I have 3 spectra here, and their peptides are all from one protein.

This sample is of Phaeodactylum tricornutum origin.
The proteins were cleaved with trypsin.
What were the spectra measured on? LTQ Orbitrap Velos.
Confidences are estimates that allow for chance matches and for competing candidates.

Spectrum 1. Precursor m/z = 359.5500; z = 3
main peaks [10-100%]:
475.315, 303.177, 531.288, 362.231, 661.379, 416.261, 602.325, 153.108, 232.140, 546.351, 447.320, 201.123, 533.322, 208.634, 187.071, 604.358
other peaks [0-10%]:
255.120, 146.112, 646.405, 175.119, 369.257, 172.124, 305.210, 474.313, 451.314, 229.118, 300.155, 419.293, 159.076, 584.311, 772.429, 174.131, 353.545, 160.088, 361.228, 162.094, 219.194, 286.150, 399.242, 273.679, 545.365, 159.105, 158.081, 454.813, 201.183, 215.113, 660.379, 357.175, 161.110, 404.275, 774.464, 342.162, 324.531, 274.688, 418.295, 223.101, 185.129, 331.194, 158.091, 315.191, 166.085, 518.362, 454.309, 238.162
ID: (itraq8)-GLADIAGR [99%]
Peak labels:
y1-NH3	158.091
internal-AD-CO	159.076
y1	175.119
internal-LA	185.129
internal-AD	187.071
internal-DI-CO	201.123
y4^2	208.634
y2-NH3	215.113
internal-DI	229.118
y2	232.140
y3-NH3	286.150
internal-LAD	300.155
y3	303.177
tag ion	305.210
parent-H2O^3	353.545
internal-DIAG	357.175
b1	362.231
y4	416.261
a2	447.320
b2	475.315
a3	518.362
y5	531.288
b3	546.351
y6-H2O	584.311
y6	602.325
b4	661.379
b5	774.464

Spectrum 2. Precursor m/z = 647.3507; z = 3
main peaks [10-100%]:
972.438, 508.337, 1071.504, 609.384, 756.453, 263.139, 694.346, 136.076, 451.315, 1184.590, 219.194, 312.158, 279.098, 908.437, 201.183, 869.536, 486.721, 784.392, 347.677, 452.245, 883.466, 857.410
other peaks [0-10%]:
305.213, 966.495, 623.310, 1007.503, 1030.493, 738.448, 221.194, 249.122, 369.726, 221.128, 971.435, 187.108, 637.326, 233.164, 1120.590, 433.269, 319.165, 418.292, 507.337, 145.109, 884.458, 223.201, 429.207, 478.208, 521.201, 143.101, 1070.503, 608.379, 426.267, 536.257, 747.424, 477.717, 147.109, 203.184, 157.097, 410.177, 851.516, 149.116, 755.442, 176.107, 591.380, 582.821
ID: (itraq8)-M(ox)NGAYDVLFTGK(itraq8) [99%]
Peak labels:
Y immonium	136.076
internal-FT-CO	221.128
internal-FT	249.122
internal-YD	279.098
tag ion	305.213
y4-H2O^2	369.726
y5-H2O^2	426.267
y1	451.315
b1	452.245
y2	508.337
y3-H2O	591.380
y3	609.384
b3	623.310
b4	694.346
y4-H2O	738.448
y4	756.453
b5	857.410
y5	869.536
b6-CH4SO	908.437
b6	972.438
b7-CH4SO	1007.503
b7	1071.504
b8-CH4SO	1120.590
b8	1184.590

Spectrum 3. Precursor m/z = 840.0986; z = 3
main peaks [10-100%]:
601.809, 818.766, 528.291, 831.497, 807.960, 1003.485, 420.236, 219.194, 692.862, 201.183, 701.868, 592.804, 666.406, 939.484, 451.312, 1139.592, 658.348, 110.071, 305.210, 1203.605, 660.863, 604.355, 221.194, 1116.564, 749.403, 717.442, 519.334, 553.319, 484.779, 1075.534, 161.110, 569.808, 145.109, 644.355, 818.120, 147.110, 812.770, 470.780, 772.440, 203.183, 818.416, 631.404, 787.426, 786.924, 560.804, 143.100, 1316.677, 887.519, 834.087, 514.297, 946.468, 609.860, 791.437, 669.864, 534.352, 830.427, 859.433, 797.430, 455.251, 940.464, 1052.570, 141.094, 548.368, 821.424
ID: (itraq8)-DLALNHSM(ox)ISLGSC(cam)TM(ox)K(itraq8) [99%]
Peak labels:
H immonium	110.071
tag ion	305.210
b1	420.236
y1	451.312
b6^2	484.779
b7^2	528.291
y2-CH4SO	534.352
b8-H2O^2	592.804
b8^2	601.809
b3	604.355
b9^2	658.348
b10-H2O^2	692.862
b10^2	701.868
b4	717.442
b11-H2O^2	749.403
b12^2	786.924
b12^2 M+1	787.426
parent-CH4SO^3	818.766
b13-H2O^2	821.424
b13^2	830.427
b5	831.497
parent-H2O^3	834.087
y4	859.433
y6-CH4SO	939.484
y5	946.468
y6	1003.485
y7-CH4SO	1052.570
y7	1116.564
y8-CH4SO	1139.592
y8	1203.605
y9	1316.677

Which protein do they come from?
Glycine cleavage system P protein (GDCP, B7G5Z8).

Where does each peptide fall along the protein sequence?
GLADIAGR (385-392), DLALNHSMISLGSCTMK (526-542), MNGAYDVLFTGK (832-843).

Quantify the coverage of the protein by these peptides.
The peptides include 37 of the 1005 residues of the protein (4%).